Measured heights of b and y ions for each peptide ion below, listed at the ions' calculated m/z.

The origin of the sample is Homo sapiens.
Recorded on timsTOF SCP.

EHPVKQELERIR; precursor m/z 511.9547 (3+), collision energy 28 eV
<pre>
267.109; 37 <b2>
444.304; 41 <y3>
481.259; 27 <b8^2>
536.317; 4 <y8^2>
634.378; 100 <y10^2>
686.431; 29 <y5>
943.532; 5 <y7>
</pre>

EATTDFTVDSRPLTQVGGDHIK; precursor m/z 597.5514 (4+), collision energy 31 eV
<pre>
302.135; 29 <b3>
363.201; 30 <y7^2>
397.256; 41 <y3>
512.283; 24 <y4>
518.209; 17 <b5>
569.304; 41 <y5>
612.281; 29 <b11^2>
626.326; 100 <y6>
665.278; 17 <b6>
704.389; 34 <y13^2>
725.394; 37 <y7>
761.902; 54 <y14^2>
766.325; 11 <b7>
767.873; 28 <b14^2>
811.436; 29 <y15^2>
853.453; 20 <y8>
861.960; 37 <y16^2>
865.394; 13 <b8>
935.495; 28 <y17^2>
954.500; 16 <y9>
993.008; 33 <y18^2>
1043.532; 25 <y19^2>
1164.637; 2 <y11>
</pre>

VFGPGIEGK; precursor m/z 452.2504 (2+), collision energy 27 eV
<pre>
247.144; 20 <b2>
304.166; 24 <b3>
333.177; 26 <y3>
446.261; 22 <y4>
503.282; 24 <y5>
600.335; 44 <y6>
657.357; 100 <y7>
804.425; 10 <y8>
</pre>

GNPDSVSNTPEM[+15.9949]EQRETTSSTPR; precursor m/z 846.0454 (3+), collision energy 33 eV
<pre>
384.151; 35 <b4>
471.183; 61 <b5>
570.252; 40 <b6>
657.284; 10 <b7>
719.833; 58 <y12^2>
784.354; 54 <y13^2>
832.881; 61 <y14^2>
883.405; 27 <y15^2>
940.426; 33 <y16^2>
983.942; 100 <y17^2>
1033.476; 29 <y18^2>
1076.992; 47 <y19^2>
1134.506; 55 <y20^2>
1183.032; 5 <y21^2>
</pre>

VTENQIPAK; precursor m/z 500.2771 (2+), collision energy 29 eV
<pre>
218.150; 28 <y2>
315.203; 69 <y3>
330.166; 59 <b3>
428.287; 37 <y4>
444.209; 49 <b4>
556.345; 43 <y5>
572.267; 61 <b5>
670.388; 100 <y6>
685.352; 18 <b6>
782.404; 50 <b7>
799.431; 35 <y7>
900.479; 48 <y8>
</pre>

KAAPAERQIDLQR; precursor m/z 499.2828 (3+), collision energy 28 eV
<pre>
271.176; 21 <b3>
416.262; 40 <y3>
439.266; 30 <b5>
464.770; 28 <y7^2>
529.291; 35 <y8^2>
531.289; 43 <y4>
540.793; 53 <b10^2>
564.810; 27 <y9^2>
568.309; 31 <b6>
613.336; 92 <y10^2>
644.373; 7 <y5>
648.855; 56 <y11^2>
661.365; 25 <b12^2>
684.373; 100 <y12^2>
772.431; 14 <y6>
1193.664; 21 <b11>
</pre>

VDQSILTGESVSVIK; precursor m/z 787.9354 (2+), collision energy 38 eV
<pre>
260.197; 47 <y2>
343.161; 79 <b3>
543.277; 54 <b5>
919.509; 100 <y9>
1032.594; 57 <y10>
</pre>